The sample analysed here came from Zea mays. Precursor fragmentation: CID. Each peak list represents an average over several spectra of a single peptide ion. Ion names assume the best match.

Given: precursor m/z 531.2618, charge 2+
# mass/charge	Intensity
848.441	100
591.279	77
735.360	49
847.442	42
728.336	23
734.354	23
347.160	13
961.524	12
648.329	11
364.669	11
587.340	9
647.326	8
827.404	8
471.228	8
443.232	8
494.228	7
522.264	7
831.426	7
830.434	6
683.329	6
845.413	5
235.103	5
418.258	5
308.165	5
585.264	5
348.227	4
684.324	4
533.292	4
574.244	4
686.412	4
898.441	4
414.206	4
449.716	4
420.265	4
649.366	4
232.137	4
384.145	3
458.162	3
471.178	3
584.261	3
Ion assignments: 232.137 is y2, 347.160 is y3, 494.228 is y4, 591.279 is y5, 728.336 is y6, 364.669 is y6^2+, 827.404 is y7, 414.206 is y7^2+, 898.441 is y8, 235.103 is b2, 471.228 is b4, 443.232 is a4, 308.165 is internal AVH
Best candidate: YAVHPFN(deam)GR
Conf.: high
Chemical formula: C49H68N14O13
Calculated monoisotopic mass: 1060.5090 Da
Cleavages seen: 7 of 8